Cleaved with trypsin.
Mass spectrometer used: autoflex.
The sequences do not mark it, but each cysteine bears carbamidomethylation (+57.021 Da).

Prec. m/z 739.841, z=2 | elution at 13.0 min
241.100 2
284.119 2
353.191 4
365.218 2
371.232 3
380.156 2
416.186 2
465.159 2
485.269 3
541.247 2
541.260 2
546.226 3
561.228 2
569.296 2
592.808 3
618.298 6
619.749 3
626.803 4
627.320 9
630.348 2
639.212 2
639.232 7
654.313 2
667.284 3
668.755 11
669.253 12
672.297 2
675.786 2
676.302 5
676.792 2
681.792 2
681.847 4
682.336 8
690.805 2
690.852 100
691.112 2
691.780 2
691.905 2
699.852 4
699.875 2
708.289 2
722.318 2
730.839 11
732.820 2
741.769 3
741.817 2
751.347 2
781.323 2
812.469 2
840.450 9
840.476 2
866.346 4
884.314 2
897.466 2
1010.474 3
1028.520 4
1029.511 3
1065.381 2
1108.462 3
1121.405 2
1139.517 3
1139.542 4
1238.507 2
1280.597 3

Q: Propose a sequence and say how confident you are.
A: KLEGGQQVGMHS(+79.97)K
Posterior probability: 99%

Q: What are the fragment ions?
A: y3-98 at 353.191, b3 at 371.232, b5 at 485.269, y5-98 at 541.260, y10-17^2 at 546.226, y12-98^2 at 626.803, y5 at 639.232, y12-17^2 at 667.284, y12^2 at 675.786, parent-98^2 at 690.852, parent-18^2 at 730.839, b8 at 840.450, y7 at 866.346, b9 at 897.466, y10-98 at 1010.474, b10 at 1028.520, y10 at 1108.462, y11-98 at 1139.517